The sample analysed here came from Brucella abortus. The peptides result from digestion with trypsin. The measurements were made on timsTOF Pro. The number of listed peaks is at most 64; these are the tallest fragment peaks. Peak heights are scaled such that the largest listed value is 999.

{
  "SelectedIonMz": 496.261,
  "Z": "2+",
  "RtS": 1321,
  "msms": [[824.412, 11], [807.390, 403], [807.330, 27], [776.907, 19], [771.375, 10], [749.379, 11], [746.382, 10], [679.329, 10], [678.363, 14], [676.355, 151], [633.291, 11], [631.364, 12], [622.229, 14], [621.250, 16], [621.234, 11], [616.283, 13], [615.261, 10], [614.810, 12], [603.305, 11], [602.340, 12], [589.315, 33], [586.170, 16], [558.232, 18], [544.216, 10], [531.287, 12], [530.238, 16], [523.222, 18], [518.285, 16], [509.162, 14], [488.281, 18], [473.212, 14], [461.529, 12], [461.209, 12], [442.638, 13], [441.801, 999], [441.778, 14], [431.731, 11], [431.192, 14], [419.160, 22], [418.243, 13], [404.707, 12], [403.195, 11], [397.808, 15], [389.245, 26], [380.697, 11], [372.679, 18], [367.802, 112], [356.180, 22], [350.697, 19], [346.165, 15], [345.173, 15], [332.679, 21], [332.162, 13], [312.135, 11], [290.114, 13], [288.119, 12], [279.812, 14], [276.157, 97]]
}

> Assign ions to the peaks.
y2 = 276.157 | y3 = 389.245 | y4 = 518.285 | y5 = 589.315 | y6 = 676.355 | y7 = 807.390 | b4 = 403.195 | int. SAE = 288.119 | int. MSAE = 419.160

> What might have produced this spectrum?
{"AIMSAEIEK": "99%"}

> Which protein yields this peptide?
Signal recognition particle receptor FtsY (ftsY, Q57AW4), residues 235 to 243.

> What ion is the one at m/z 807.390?
Peak m/z 807.390 -> y7: the last 7 residues (MSAEIEK), charge 1+.